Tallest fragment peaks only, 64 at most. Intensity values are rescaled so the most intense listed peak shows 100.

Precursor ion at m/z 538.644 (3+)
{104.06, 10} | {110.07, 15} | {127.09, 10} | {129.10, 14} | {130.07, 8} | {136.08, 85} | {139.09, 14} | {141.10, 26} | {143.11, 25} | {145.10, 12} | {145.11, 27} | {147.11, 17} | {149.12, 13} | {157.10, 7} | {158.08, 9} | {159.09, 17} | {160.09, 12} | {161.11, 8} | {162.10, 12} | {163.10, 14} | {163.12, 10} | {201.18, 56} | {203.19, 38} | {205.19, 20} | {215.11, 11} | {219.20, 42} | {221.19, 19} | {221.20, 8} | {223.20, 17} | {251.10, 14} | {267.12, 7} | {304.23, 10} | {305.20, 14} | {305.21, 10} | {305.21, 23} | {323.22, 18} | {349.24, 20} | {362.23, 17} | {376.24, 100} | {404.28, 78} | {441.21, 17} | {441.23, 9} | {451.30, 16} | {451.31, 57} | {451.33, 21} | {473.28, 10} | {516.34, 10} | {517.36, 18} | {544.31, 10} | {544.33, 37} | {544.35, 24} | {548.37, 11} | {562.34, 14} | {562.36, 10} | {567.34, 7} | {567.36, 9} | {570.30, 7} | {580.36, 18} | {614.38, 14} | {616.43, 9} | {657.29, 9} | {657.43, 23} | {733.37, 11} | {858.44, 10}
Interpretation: [+304.2054]-APALVDYEK[+304.2054]
Conf.: very strong, 99%
Chemical formula: C60[13C]14H120N16[15N]2O21 | Monoisotopic mass: 1612.9286 Da | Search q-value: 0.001 | Protein match: Cadherin domain-containing protein (CDHR2, A0ABI7ZII5) | Protein positions: 465-473 | Residues the ladder does not order: P2-A3, D6-Y7
Peak identities:
136.08 → imm(Y)
376.24 → b_1
451.31 → y_1
516.34 → a_3
544.33 → b_3
562.36 → y_2-H2O
580.36 → y_2
657.43 → b_4
858.44 → y_4

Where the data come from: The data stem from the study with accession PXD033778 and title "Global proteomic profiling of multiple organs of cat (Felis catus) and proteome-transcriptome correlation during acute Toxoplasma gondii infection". Sample species: Felis catus. Cats were orally infected with Toxoplasma gondii PRU cysts or given PBS, and six organs were harvested on day 7 post-infection. iTRAQ 8-plex proteomics compared infected and control cats in each organ. Conditions of this sample: time: 7 days post-infection. Protein cleavage by trypsin. The data come from TripleTOF 5600.